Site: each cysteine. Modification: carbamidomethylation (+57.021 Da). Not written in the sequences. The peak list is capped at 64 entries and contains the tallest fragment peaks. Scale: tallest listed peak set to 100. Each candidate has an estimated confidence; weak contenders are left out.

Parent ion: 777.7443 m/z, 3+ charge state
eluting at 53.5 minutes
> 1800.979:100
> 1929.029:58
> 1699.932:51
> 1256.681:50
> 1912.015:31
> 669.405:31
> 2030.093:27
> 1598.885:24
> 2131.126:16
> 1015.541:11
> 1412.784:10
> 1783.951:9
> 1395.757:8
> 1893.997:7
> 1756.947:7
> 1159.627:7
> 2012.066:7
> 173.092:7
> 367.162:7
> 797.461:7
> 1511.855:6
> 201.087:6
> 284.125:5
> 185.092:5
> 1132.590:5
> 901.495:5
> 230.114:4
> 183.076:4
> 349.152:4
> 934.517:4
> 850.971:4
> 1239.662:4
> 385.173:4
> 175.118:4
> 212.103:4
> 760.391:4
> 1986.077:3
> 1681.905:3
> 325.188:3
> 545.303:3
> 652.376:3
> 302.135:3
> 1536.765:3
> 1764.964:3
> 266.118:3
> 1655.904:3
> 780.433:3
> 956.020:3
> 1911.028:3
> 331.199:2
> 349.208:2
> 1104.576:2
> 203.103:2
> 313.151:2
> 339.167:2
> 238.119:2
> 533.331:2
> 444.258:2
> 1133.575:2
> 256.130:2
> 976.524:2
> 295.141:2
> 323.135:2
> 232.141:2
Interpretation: EATTQTTSVRPPGAHQPNLLGR [0.99]
Modifications: none
Monoisotopic mass: 2330.2091 Da
Error: +0.8 ppm
Matched intensity: 86%
Observed mass: 2330.211 Da
Residues the ladder does not order: E1-A2, P12-A14, P17-L20
Marked peaks: 173.092: a2, 175.118: y1, 183.076: b2-H2O, 185.092: int(TT-H2O), 201.087: b2, 203.103: int(TT), 212.103: int(PN), 230.114: int(TQ), 232.141: y2, 284.125: b3-H2O, 302.135: b3, 325.188: int(PNL), 385.173: b4-H2O, 444.258: int(TSVR), 652.376: y6-NH3, 669.405: y6, 780.433: y7-NH3, 797.461: y7, 934.517: y8, 956.020: y18-H2O 2+, 1015.541: y19 2+, 1159.627: y11, 1239.662: y12-NH3, 1256.681: y12, 1395.757: y13-NH3, 1412.784: y13, 1511.855: y14, 1598.885: y15, 1681.905: y16-H2O, 1699.932: y16, 1783.951: y17-NH3, 1800.979: y17, 1911.028: y18-H2O, 1912.015: y18-NH3, 1929.029: y18, 2012.066: y19-H2O, 2030.093: y19, 2131.126: y20

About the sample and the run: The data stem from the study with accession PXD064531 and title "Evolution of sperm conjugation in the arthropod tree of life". Conditions of this sample: organism: Cuerna striata; material: spermatostyles (pooled from several males); extract: SDS-PAGE gel slice, in-gel tryptic digest; fraction: gel slice 4. The proteins underwent trypsin digestion. Recorded on Orbitrap Fusion Lumos.